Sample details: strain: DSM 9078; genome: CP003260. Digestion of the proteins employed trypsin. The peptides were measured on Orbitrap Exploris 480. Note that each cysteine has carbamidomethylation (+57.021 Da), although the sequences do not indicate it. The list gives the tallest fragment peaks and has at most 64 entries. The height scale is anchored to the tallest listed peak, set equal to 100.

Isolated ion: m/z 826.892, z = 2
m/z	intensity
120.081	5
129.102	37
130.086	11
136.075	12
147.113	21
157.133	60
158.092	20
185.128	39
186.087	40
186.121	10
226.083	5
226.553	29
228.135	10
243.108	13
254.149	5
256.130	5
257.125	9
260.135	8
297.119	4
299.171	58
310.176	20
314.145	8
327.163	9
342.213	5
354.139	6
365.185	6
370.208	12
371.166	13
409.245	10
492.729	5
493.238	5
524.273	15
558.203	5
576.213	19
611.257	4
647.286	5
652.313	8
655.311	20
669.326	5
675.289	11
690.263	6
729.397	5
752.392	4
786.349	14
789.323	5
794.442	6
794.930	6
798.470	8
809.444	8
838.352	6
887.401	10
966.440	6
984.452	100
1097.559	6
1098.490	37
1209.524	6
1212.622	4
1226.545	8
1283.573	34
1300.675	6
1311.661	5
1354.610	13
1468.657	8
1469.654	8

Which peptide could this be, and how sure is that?
AINAGQNPTMMDVYK (secure)

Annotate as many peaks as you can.
- 129.102: y1-H2O
- 130.086: y1-NH3
- 136.075: Imm-Y
- 147.113: y1
- 157.133: a2
- 158.092: int NA-CO
- 185.128: b2
- 186.087: int NA
- 228.135: int IN
- 243.108: int QN
- 257.125: int AGQ
- 299.171: b3
- 310.176: y2
- 342.213: a4
- 370.208: b4
- 371.166: int NAGQ
- 409.245: y3
- 492.729: y8^2
- 524.273: y4
- 576.213: int PTMMD
- 655.311: y5
- 669.326: b7
- 786.349: y6
- 887.401: y7
- 966.440: y8-H2O
- 984.452: y8
- 1098.490: y9
- 1209.524: y10-NH3
- 1226.545: y10
- 1283.573: y11
- 1354.610: y12
- 1468.657: y13
- 1469.654: y13 iso1

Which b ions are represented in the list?
b2, b3, b4 and b7.